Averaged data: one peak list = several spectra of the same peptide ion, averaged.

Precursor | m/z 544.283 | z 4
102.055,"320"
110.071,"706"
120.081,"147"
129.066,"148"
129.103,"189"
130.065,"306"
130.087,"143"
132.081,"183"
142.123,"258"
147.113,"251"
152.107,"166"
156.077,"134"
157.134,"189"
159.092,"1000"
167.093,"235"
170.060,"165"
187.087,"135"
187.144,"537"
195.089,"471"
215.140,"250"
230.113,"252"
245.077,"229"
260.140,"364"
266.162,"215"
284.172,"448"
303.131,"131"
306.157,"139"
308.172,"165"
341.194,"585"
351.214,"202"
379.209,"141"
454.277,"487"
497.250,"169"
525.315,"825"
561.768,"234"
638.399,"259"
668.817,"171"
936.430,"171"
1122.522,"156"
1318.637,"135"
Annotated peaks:
imm E 102.055
imm H 110.071
y1-H2O 129.103
y1-NH3 130.087
y1 147.113
imm W 159.092
internal GH-CO 167.093
a2 187.144
internal GH 195.089
b2 215.140
internal TQ 230.113
internal DE 245.077
y2-H2O 266.162
y2 284.172
internal LGH 308.172
y3 341.194
internal ALGH 379.209
y4 454.277
y5 525.315
y6 638.399
y12 1318.637
ID: LTWTQLLDEVDEALALGHK with a sodium ion in place of a proton (+21.982 Da); the site is not settled
Reliability: 0.99

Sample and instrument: The sample was taken from Escherichia coli. Peptide fragmentation: HCD.